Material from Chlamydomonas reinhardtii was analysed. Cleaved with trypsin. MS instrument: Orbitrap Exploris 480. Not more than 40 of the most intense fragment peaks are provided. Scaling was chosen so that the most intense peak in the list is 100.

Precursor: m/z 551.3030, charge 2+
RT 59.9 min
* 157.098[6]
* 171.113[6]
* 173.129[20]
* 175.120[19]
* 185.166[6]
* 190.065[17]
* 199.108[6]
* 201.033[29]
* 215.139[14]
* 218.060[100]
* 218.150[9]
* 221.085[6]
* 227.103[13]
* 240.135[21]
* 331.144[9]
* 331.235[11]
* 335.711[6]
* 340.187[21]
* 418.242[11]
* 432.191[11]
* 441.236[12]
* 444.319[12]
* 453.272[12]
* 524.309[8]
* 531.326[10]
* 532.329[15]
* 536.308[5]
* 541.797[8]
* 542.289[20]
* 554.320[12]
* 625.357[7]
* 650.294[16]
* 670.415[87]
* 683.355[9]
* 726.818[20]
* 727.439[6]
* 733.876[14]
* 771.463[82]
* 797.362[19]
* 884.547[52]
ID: GC[Carbamidomethyl]ITPELLAK
Confidence in the match: low, 50%
Alternatives: GC[Carbamidomethyl]LTPELLAK - low, 50%
The I/L forms fit the peaks equally well.
Measured neutral mass: 1100.591 Da
Annotated peaks (first sequence):
171.113	internal-TP-CO
190.065	a2
199.108	internal-TP
215.139	internal-IT
218.060	b2
218.150	y2
227.103	internal-PE
331.144	b3
331.235	y3
335.711	y6²⁺
340.187	internal-PEL
432.191	b4
441.236	internal-ITPE
444.319	y4
453.272	internal-PELL
524.309	internal-PELLA
670.415	y6
771.463	y7
884.547	y8